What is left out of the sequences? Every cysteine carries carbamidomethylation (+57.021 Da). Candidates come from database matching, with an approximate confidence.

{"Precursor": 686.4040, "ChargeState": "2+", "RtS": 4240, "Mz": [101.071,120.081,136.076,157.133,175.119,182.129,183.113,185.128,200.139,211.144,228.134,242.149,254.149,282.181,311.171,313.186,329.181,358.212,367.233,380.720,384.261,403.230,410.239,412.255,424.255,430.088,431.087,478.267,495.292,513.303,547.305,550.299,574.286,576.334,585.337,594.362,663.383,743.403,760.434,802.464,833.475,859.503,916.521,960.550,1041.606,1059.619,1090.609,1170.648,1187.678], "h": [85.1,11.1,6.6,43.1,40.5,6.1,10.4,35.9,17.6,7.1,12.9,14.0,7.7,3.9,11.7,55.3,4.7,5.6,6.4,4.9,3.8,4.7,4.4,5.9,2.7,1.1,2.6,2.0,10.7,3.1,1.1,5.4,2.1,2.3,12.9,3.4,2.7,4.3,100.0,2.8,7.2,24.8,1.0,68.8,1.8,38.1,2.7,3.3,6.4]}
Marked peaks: 101.07 immonium Q, 120.08 immonium F, 157.13 a2, 175.12 y1, 185.13 b2, 200.14 int. QV-CO, 211.14 int. PL, 228.13 int. QV, 242.15 int. LQ, 311.17 int. QVT-H2O, 313.19 b3, 329.18 int. QVT, 358.21 int. PLF, 380.72 y6++, 384.26 a4, 403.23 y3, 412.26 b4, 495.29 b5-H2O, 513.30 b5, 550.30 y4, 585.34 y10-H2O++, 594.36 b6-H2O, 663.38 y5, 743.40 y6-NH3, 760.43 y6, 859.50 y7, 960.55 y8, 1041.61 y9-H2O, 1059.62 y9, 1170.65 y10-NH3, 1187.68 y10
Suggested sequence: ALQVTVPLFLDR
Match confidence: 99%
Elemental formula: C64H106N16O17
Share of listed intensity explained: 90%
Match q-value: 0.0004
Order not fixed by the main ion series: A1-L2, L10-D11

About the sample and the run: The biological material was derived from Capra hircus. Sample details: material: rumen fluid. Proteolysis: trypsin. Acquisition was done on Q Exactive HF.